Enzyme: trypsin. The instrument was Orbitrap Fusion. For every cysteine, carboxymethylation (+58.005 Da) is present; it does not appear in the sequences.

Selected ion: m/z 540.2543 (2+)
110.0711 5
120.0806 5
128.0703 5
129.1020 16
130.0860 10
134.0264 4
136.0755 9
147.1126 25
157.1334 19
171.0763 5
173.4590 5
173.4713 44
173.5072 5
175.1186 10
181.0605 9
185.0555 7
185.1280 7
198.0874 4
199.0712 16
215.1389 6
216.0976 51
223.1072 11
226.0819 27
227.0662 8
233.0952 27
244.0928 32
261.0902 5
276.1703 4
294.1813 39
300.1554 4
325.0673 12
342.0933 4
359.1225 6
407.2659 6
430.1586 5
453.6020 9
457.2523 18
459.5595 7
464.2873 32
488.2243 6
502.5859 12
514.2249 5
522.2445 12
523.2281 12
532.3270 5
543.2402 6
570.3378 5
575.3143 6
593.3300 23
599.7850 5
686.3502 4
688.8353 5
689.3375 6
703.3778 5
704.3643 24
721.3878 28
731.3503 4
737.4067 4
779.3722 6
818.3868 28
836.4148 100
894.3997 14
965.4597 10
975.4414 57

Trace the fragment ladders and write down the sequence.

Given a precursor m/z of 540.2543 and a charge of 2+, the neutral mass equals 1078.494 Da.

Series: y; read from: C-terminus; start: water plus a proton (19.018):
y1 147.1126: +128.0948 = K
y2 294.1813: +147.0687 = F
y3 407.2659: +113.0846 = L/I
y4 464.2873: +57.0214 = G
y5 593.3300: +129.0427 = E
y6 721.3878: +128.0578 = Q
y7 836.4148: +115.0270 = D
y8 965.4597: +129.0449 = E
Delta mass, final y ion to intact peptide (MH+): 114.04 = N

Take a proton (1.007) as the start and read the b series from the N-terminus:
b2 244.0928: +243.0855 = a mass that would fit D + Q, or E + N, or G + W
b3 359.1225: +115.0297 = D

The sequence assigned to this spectrum is NEDQEGLFK, and its computed mass is 1078.493 Da. Caveat: nothing in these steps tells L from I.

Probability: 99%
Assigned peaks: y1 147.1126, y2 294.1813, y3 407.2659, y4 464.2873, y5 593.3300, y6 721.3878, y7 836.4148, y8 965.4597, b2 244.0928, b3 359.1225, y1-H2O 129.1020, y1-NH3 130.0860, y2-H2O 276.1703, y5-H2O 575.3143, y6-H2O 703.3778, y6-NH3 704.3643, b2-H2O 226.0819, b2-NH3 227.0662, b3-NH3 342.0933, a2 216.0976, int. EGL 300.1554, int. DQEG 430.1586, F immonium 120.0806